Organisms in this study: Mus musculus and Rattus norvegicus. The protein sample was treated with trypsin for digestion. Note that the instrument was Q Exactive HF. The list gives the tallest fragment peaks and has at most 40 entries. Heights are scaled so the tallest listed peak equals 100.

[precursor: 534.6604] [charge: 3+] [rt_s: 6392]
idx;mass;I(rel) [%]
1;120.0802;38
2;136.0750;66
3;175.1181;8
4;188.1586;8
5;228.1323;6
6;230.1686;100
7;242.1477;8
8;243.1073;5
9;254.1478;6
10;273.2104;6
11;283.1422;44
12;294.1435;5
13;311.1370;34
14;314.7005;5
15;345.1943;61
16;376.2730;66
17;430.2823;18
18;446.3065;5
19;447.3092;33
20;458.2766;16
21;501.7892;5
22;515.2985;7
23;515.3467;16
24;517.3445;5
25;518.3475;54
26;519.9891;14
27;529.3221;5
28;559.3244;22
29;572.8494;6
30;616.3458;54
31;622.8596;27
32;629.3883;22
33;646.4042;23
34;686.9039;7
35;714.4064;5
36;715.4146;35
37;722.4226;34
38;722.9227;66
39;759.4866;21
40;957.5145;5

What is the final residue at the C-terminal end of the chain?
Lysine, K.

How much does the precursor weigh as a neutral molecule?
Subtract 1.00728 from the m/z and multiply the result by 3: 1600.959 Da.

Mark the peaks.
y1: 376.2730
y8^2+: 572.8494
y9^2+: 629.3883
b1: 345.1943
b2: 458.2766
b3: 559.3244
b4: 616.3458
b5: 715.4146
b7: 957.5145
y2-NH3: 515.3467
a2: 430.2823
cleaved tag: 230.1686

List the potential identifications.
1. (+229.16)-DLTGVQNLRK(+229.16) | 99%